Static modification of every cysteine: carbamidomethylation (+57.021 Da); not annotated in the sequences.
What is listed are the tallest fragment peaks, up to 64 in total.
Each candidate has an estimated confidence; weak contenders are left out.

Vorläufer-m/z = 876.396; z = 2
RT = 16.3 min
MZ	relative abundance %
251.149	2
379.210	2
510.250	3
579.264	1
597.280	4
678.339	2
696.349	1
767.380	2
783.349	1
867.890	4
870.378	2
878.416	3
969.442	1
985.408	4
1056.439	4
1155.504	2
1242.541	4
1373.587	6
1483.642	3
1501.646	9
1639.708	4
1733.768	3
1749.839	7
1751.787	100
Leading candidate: LHQMSVADSGEYVCR
Certainty: 99%
Formula: C72H114N22O25S2
Order not fixed by the main ion series: L1-H2, G10-E11, Y12-R15
Ions assigned:
783.349	y6+
870.378	y7+ +S
985.408	y8+ +D
1056.439	y9+ +A
1242.541	y11+ +SV
1373.587	y12+ +M
1501.646	y13+ +Q
251.149	b2+ +LH
379.210	b3+ +Q
510.250	b4+ +M
597.280	b5+ +S
696.349	b6+ +V
767.380	b7+ +A
969.442	b9+ +DS
1155.504	b11+ +GE
1483.642	y13-H2O+
579.264	b5-H2O+
678.339	b6-H2O+
867.890	prec-NH3++
1751.787	prec+

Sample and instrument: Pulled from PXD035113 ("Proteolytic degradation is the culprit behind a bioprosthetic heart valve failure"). Species sampled: Homo sapiens. Digest: trypsin. Acquisition was done on maXis.